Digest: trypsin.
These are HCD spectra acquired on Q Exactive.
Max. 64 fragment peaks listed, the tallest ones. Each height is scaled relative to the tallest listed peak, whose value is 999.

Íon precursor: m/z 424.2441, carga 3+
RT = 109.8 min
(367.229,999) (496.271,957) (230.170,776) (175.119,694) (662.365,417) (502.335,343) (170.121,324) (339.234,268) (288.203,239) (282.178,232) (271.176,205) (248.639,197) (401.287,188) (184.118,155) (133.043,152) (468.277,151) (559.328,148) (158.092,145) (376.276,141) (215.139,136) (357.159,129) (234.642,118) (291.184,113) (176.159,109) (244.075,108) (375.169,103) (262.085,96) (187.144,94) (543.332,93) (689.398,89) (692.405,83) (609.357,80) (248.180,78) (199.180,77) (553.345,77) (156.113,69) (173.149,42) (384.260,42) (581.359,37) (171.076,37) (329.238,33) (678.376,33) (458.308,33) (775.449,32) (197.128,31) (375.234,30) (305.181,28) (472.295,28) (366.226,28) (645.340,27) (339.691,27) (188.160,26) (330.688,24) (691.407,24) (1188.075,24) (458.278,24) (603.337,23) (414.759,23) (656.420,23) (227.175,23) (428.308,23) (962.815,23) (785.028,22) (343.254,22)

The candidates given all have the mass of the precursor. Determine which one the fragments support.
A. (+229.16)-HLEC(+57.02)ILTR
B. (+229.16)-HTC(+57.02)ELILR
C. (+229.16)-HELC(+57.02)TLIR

Option C, (+229.16)-HELC(+57.02)TLIR. b and y ions matched to peaks: 7 for A, 7 for B and 12 for C.

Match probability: 99%
Ions assigned: 175.119 [y1], 288.203 [y2], 401.287 [y3], 502.335 [y4], 662.365 [y5], 775.449 [y6], 367.229 [b1], 184.118 [b1²⁺], 496.271 [b2], 248.639 [b2²⁺], 609.357 [b3], 305.181 [b3²⁺], 158.092 [y1-NH3], 271.176 [y2-NH3], 384.260 [y3-NH3], 645.340 [y5-NH3], 339.234 [a1], 468.277 [a2], 581.359 [a3], 187.144 [TL-CO internal], 197.128 [TL-H2O internal], 199.180 [LI-CO internal], 215.139 [TL internal], 227.175 [LI internal], 244.075 [C(+57.02)T-H2O internal], 262.085 [C(+57.02)T internal], 357.159 [LC(+57.02)T-H2O internal], 375.169 [LC(+57.02)T internal], 133.043 [immonium C(cam)], 230.170 [cleaved tag]